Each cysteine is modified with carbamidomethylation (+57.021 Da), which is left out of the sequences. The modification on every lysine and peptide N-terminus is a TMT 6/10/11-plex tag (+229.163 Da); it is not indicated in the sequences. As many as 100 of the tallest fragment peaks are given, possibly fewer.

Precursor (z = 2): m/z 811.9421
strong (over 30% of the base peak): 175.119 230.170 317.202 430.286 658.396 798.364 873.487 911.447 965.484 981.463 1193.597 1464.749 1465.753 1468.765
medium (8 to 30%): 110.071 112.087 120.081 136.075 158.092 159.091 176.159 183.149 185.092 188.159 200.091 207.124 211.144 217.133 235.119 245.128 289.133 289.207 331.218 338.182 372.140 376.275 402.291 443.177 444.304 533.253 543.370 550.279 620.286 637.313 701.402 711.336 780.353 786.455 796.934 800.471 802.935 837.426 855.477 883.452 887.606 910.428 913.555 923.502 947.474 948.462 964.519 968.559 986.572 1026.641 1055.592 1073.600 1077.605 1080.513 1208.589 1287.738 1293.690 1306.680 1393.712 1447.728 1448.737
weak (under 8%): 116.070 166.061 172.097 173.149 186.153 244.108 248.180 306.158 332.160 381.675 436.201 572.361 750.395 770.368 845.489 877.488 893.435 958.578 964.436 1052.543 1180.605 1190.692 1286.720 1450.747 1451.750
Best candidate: SILDQSISPFMR (prob. 99%)
Chemical formula: C69[13C]4H120N17[15N]O21S | Share of listed intensity explained: 50% | Cleavages seen: 10 of 11 | Observed mass: 1621.870 Da | Order not shown by the fragments: P9-F10
What each peak is:
imm R-NH3 112.087
imm F 120.081
y1-NH3 158.092
y1 175.119
int SP 185.092
int PF-CO 217.133
whole tag 230.170
int PF 245.128
y2-NH3 289.133
a1 289.207
y2 306.158
b1 317.202
int SPF 332.160
a2 402.291
b2 430.286
y3-NH3 436.201
y4-NH3 533.253
b3 543.370
y4 550.279
y5-NH3 620.286
y5 637.313
b4 658.396
y6 750.395
b5 786.455
precursor-H2O++ 802.935
y7 837.426
a6 845.489
b6-H2O 855.477
b6 873.487
y8-H2O 947.474
y8-NH3 948.462
a7 958.578
y8 965.484
b7-H2O 968.559
b7 986.572
b8-H2O 1055.592
b8 1073.600
y9 1080.513
y10 1193.597
y11 1306.680

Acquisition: Taxonomy: Mus musculus. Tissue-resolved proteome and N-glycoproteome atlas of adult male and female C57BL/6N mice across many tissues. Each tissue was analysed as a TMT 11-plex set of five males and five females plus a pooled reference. Experimental condition: strain: C57BL/6N; sex: male and female mixed in TMT set. The proteins were cleaved with trypsin. The instrument was Orbitrap Exploris 240, and the fragmentation method was HCD.